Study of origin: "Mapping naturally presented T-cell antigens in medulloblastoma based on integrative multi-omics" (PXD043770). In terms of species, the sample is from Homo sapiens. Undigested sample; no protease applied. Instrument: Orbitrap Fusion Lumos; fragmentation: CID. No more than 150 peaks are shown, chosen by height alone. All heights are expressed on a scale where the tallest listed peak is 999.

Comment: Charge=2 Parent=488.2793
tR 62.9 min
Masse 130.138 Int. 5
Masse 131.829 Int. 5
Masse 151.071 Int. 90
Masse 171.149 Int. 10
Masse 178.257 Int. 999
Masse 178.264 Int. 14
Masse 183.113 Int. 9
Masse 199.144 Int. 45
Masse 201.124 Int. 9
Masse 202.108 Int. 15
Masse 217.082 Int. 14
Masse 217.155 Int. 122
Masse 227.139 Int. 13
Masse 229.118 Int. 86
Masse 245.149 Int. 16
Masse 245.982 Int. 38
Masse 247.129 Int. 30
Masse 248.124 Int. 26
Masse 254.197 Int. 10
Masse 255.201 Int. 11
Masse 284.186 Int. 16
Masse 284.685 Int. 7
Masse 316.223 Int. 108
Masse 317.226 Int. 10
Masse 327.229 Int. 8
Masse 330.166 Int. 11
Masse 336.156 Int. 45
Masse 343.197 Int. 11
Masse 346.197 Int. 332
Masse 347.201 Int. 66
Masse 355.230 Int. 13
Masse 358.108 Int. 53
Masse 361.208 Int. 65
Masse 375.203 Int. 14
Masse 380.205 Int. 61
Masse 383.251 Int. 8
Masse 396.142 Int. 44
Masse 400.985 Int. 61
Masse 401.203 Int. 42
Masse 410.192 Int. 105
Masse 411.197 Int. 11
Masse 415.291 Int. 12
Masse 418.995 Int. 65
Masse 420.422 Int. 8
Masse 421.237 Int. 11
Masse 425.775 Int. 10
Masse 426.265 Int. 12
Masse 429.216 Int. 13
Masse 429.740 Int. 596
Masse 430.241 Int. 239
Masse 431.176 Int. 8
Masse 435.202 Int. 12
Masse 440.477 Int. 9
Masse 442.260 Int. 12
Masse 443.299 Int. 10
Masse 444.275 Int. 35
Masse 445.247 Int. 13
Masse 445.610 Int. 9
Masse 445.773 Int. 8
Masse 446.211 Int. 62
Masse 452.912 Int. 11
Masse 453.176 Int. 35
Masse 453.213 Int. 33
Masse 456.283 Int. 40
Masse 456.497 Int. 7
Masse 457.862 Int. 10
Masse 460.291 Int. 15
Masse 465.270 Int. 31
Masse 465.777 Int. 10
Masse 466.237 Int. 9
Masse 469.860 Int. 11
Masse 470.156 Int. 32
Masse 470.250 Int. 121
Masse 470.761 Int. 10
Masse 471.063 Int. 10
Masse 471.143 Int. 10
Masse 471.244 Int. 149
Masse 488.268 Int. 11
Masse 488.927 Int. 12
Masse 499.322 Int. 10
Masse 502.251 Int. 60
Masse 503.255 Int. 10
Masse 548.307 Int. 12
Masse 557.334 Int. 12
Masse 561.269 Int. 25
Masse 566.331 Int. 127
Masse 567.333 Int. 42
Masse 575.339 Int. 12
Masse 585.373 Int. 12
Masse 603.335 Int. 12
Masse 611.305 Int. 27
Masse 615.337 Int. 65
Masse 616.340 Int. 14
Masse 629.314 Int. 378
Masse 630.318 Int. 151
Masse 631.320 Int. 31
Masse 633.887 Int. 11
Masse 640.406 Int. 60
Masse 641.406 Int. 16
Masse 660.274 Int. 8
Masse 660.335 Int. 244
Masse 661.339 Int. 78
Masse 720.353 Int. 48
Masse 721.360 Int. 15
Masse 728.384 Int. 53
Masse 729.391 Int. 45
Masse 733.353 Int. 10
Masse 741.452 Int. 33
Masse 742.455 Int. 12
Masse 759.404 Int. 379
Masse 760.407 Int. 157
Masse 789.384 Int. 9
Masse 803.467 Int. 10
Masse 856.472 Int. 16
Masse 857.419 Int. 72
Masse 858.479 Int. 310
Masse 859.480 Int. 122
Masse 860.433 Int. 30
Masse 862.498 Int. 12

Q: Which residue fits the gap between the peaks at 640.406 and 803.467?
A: Observed difference: 163.061. Matching residue: tyrosine (Y). Residue mass: 163.063.

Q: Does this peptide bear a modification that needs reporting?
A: None.

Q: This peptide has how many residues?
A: It contains 9 residues.

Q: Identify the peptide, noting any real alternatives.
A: TAYPQVVVV
Certainty: confident

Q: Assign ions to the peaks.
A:
199.144,y2-H2O
217.155,y2
316.223,y3
317.226,y3 iso1
336.156,b3
415.291,y4
561.269,b5
640.406,y6
641.406,y6 iso1
660.335,b6
661.339,b6 iso1
759.404,b7
760.407,b7 iso1
803.467,y7
858.479,b8
859.480,b8 iso1